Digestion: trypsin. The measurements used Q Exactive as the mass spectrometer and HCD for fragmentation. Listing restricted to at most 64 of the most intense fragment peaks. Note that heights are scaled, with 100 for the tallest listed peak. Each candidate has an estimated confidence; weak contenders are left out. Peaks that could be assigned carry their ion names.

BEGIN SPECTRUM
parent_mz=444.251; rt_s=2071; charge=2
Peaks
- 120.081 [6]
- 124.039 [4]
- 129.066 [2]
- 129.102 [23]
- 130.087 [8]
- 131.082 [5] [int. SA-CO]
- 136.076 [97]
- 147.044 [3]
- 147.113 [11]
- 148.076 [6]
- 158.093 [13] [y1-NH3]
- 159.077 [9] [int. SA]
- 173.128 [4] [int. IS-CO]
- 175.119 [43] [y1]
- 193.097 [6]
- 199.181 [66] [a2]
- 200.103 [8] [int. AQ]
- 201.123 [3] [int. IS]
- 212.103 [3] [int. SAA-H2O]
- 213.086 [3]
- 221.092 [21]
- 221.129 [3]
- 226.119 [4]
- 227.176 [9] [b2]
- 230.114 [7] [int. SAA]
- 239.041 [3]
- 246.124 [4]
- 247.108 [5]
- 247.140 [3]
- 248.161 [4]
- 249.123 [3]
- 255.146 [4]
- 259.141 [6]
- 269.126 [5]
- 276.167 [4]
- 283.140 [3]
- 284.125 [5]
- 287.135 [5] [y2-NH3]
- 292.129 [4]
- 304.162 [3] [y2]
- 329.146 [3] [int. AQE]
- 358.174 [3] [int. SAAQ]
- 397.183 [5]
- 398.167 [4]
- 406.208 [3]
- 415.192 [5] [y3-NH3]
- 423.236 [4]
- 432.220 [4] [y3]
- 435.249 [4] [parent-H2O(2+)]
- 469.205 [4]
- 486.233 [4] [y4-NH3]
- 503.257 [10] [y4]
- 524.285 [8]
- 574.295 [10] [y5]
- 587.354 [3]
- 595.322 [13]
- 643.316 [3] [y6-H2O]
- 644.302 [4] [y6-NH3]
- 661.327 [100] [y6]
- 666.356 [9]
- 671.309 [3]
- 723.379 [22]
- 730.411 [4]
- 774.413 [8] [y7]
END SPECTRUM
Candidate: LISAAQER
Certainty: 0.99
Molecular formula: C37H66N12O13 | Monoisotopic mass: 886.4872 Da | Share of listed intensity explained: 50% | Bonds covered: 7 of 7 | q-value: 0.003 | Peptide ends: one end was not made by the enzyme